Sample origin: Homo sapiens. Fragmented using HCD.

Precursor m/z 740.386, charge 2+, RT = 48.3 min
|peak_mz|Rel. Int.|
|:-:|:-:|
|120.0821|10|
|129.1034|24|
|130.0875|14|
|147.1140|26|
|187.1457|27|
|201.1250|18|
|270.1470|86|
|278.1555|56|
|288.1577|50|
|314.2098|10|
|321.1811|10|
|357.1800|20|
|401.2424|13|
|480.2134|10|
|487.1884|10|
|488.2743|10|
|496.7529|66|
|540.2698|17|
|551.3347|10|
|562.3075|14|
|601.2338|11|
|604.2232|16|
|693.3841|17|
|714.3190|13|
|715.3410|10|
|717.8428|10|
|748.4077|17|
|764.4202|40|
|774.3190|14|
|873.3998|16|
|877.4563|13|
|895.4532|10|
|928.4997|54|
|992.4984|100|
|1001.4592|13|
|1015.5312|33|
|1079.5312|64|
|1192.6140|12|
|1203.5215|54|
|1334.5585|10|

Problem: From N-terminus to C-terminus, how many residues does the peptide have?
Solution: Length: 14 residues.

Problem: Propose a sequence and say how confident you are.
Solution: SSLLSPM(ox)SVNAVMK, probability 0.99

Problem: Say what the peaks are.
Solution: 147.1140 y(1) +K | 278.1555 y(2) +M | 562.3075 y(5) +NAV | 748.4077 y(7) +SV | 895.4532 y(8) +M(ox) | 992.4984 y(9) +P | 496.7529 y(9)²⁺ | 1079.5312 y(10) +S | 540.2698 y(10)²⁺ | 1192.6140 y(11) +L | 288.1577 b(3) +SSL | 401.2424 b(4) +L | 488.2743 b(5) +S | 129.1034 y(1)-H2O | 130.0875 y(1)-NH3 | 928.4997 y(9)-CH4SO | 1015.5312 y(10)-CH4SO | 270.1470 b(3)-H2O | 201.1250 internal SL | 314.2098 internal SLL